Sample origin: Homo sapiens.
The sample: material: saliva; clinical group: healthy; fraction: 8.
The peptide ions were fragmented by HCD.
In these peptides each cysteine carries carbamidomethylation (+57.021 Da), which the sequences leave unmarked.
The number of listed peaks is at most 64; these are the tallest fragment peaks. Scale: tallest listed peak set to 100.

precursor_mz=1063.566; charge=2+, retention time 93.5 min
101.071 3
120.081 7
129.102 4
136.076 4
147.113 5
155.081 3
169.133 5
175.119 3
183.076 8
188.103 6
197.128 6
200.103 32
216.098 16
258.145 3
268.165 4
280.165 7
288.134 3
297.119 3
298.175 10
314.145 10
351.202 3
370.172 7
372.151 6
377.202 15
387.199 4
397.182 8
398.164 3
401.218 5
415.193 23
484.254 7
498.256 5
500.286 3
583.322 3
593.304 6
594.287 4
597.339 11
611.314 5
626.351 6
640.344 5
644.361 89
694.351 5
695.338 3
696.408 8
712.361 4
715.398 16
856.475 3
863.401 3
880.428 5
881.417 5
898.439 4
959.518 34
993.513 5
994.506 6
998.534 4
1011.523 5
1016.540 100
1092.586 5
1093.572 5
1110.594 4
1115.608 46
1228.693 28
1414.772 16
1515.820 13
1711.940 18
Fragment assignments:
- y10, 1016.54
- y6, 644.36
- y11, 1115.61
- y9, 959.52
- b2, 200.10
- y12, 1228.69
- b4, 415.19
- y16, 1711.94
- y7, 715.40
- y13, 1414.77
- internal NT, 216.10
- y3, 377.20
- y14, 1515.82
- internal PVTWL, 597.34
- b3, 314.15
- internal TPV, 298.18
- internal PVTWLV, 696.41
- b2-NH3, 183.08
- b4-H2O, 397.18
- imm F, 120.08
- internal TPV-H2O, 280.17
- internal PVTW, 484.25
- internal PV, 197.13
- b9-NH3, 994.51
- b6-H2O, 593.30
- y6-H2O, 626.35
- internal NT-CO, 188.10
- b9-H2O, 993.51
- b8-NH3, 881.42
- y1, 147.11
- b9, 1011.52
- b8-H2O, 880.43
- b10-NH3, 1093.57
- internal TWL, 401.22
- b10-H2O, 1092.59
- b6, 611.31
- b7-H2O, 694.35
- internal PV-CO, 169.13
- internal PGITE, 498.26
- y1-H2O, 129.10
- a4, 387.20
- b8, 898.44
- y10-H2O, 998.53
- b10, 1110.59
- b6-NH3, 594.29
- b7, 712.36
- internal PGI, 268.17
- internal TW, 288.13
- b4-NH3, 398.16
- internal VTWL, 500.29
- b7-NH3, 695.34
- internal GP, 155.08
- a6, 583.32
- y16++, 856.48
- y2-H2O, 258.15
- b3-NH3, 297.12
- imm Q, 101.07
Best candidate: AQNTPVTWLVGPFAPGITEK [98%]
Bond coverage: 13 of 19 | Source protein: Perilipin-3 (PLIN3, O60664) | Taxon: Homo sapiens | Residues the ladder does not order: A1-Q2, P5-V6, P12-F13, P15-I17, T18-E19